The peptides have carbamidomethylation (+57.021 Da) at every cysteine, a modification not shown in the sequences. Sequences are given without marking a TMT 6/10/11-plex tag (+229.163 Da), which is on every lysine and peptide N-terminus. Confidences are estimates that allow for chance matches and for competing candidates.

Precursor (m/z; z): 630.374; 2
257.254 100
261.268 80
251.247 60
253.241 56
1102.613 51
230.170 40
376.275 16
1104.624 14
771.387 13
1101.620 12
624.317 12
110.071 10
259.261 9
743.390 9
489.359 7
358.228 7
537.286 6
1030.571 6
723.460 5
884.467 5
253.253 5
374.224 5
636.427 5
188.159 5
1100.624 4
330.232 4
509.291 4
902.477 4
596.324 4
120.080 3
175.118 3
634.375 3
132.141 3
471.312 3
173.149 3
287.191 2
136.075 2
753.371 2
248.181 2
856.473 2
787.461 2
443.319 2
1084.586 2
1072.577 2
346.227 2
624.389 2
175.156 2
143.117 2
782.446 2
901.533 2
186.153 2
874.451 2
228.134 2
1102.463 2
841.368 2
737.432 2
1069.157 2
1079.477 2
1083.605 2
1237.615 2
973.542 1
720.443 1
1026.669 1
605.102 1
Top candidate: GSYSFLK, probability 90%
Calculated monoisotopic mass: 1258.7327 Da; Share of listed intensity explained: 23%; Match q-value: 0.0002; Protein match: Spermine oxidase (MGAL_10B054901, A0A8B6E0P0); Species: Mytilus galloprovincialis; Observed mass: 1258.733 Da; Order not shown by the fragments: none
What each peak is:
m/z 230.170: whole tag
m/z 376.275: y1
m/z 771.387: b5
m/z 624.317: b4
m/z 743.390: a5
m/z 489.359: y2
m/z 537.286: b3
m/z 723.460: y4
m/z 884.467: b6
m/z 374.224: b2
m/z 636.427: y3
m/z 509.291: a3
m/z 596.324: a4
m/z 120.080: immonium F
m/z 287.191: b1
m/z 136.075: immonium Y
m/z 753.371: b5-H2O
m/z 856.473: a6
m/z 346.227: a2

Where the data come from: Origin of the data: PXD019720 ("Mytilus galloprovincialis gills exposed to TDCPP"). The sample was taken from Mytilus galloprovincialis. Sample details: run type: fraction series; material: gills; mixed conditions: control, solvent control (acetone) and TDCPP 10 µg/L at 7 and 28 days; extract: high pH reversed-phase peptide fraction; fraction: fraction 7. Digestion: trypsin. Acquisition instrument: LTQ Orbitrap Elite.